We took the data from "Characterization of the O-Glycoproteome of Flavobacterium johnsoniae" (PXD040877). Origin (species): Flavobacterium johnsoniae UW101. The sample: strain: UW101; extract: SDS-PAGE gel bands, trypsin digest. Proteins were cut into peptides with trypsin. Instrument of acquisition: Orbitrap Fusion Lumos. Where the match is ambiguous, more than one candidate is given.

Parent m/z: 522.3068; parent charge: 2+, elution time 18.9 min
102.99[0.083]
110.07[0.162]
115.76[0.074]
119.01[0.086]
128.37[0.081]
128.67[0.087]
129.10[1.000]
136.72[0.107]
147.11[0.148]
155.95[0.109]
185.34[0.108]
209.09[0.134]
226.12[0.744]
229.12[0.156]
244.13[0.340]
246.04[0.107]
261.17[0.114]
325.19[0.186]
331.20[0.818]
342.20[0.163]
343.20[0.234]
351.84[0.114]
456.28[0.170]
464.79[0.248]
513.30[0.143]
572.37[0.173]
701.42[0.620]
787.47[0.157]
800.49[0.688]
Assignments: [(129.10, "y1-H2O"), (147.11, "y1"), (226.12, "b2-H2O"), (229.12, "int. VE"), (244.13, "b2"), (325.19, "b3-H2O"), (331.20, "y3"), (342.20, "y6-H2O++"), (343.20, "b3"), (456.28, "y8-NH3++"), (464.79, "y8++"), (513.30, "p-H2O++"), (572.37, "y5"), (701.42, "y6"), (800.49, "y7")]
Interpretation: DKVEIKPSK (almost certain)
Calculated monoisotopic mass: 1042.6023 Da
Precursor error: -3.1 ppm
Matched intensity: 79%
Bonds covered: 6 of 8
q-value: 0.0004
Species: Flavobacterium johnsoniae
Neutral mass: 1042.599 Da
Residues the ladder does not order: I5-K6, P7-S8